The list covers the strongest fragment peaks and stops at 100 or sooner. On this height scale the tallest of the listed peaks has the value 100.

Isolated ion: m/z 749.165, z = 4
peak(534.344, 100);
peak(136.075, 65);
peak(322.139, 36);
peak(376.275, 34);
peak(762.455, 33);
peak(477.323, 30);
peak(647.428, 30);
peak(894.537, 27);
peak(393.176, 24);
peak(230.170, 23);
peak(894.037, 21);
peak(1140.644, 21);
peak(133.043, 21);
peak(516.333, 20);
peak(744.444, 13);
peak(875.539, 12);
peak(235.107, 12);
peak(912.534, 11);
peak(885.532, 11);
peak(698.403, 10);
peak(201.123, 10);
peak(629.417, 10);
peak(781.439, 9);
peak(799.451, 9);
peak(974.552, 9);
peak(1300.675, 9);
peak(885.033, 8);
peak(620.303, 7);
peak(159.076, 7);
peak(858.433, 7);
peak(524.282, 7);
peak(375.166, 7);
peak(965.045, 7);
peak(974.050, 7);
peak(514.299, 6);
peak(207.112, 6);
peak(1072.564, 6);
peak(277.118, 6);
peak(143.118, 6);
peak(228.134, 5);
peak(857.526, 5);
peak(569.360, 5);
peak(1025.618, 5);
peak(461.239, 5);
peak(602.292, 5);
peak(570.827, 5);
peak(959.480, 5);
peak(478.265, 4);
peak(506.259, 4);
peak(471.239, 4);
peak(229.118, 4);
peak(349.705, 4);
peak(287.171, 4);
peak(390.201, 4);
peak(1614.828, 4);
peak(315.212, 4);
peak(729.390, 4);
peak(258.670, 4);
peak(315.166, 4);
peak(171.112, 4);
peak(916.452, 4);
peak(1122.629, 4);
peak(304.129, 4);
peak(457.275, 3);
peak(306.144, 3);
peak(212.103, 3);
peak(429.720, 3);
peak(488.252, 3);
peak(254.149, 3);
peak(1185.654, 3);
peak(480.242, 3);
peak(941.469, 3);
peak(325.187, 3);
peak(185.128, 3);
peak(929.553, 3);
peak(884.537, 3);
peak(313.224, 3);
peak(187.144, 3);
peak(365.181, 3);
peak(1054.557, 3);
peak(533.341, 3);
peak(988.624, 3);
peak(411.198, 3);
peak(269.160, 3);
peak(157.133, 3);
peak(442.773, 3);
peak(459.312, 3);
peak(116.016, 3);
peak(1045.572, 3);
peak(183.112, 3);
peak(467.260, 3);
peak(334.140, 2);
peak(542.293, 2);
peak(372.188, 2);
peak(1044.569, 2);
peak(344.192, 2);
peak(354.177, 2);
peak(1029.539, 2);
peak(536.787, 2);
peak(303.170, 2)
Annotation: 376.275 = y1 +K(+229.16), 477.323 = y2 +T, 534.344 = y3 +G, 647.428 = y4 +L, 762.455 = y5 +D, 875.539 = y6 +I, 988.624 = y7 +L, 894.037 = y12(2+), 974.050 = y13(2+) +C(+57.02), 159.076 = b2 +SA, 322.139 = b3 +Y, 393.176 = b4 +A, 506.259 = b5 +L, 620.303 = b7 +GG, 459.312 = y2-H2O, 516.333 = y3-H2O, 258.670 = y3-H2O(2+), 629.417 = y4-H2O, 315.212 = y4-H2O(2+), 744.444 = y5-H2O, 857.526 = y6-H2O, 885.033 = y12-H2O(2+), 965.045 = y13-H2O(2+), 304.129 = b3-H2O, 375.166 = b4-H2O, 488.252 = b5-H2O, 602.292 = b7-H2O, 916.452 = b11-H2O, 1029.539 = b12-H2O, 1300.675 = b24-H2O(2+), 365.181 = a4, 478.265 = a5, 143.118 = LG-CO internal, 157.133 = AL-CO internal, 171.112 = LG internal, 185.128 = AL internal, 201.123 = ID-CO internal, 207.112 = AY-CO internal, 212.103 = PN internal, 228.134 = LGG internal, 229.118 = ID internal, 235.107 = AY internal, 306.144 = AYA internal, 315.166 = GLGS internal, 569.360 = PNK(+229.16) internal, 698.403 = PNK(+229.16)E internal, 729.390 = C(+57.02)PNK(+229.16) internal, 799.451 = PNK(+229.16)ET internal, 912.534 = PNK(+229.16)ETL internal, 133.043 = immonium C(cam), 136.075 = immonium Y, 230.170 = whole tag, 885.532 = y12-H2O(2+) iso1, 894.537 = y12(2+) iso1, 974.552 = y13(2+) iso1
Interpretation: SAYALGGLGSGIC(+57.02)PNK(+229.16)ETLIDLGTK(+229.16) - 99%
Formula: C126[13C]8H223N31[15N]2O41S | Calculated mass: 2992.6309 Da | Intensity explained: 80% | Source protein: Carbamoyl-phosphate synthase [ammonia], mitochondrial (Cps1, Q8C196) | Protein positions: 588-612 | Observed mass: 2992.631 Da | Residues whose order the peaks leave open: S1-A2, L8-I12, P14-T18

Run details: Source species: Mus musculus. The sample: strain: C57BL/6N; sex: male and female mixed in TMT set. Peptides were generated by digestion with trypsin. Mass spectrometer: Orbitrap Exploris 240. Fragmentation method: HCD.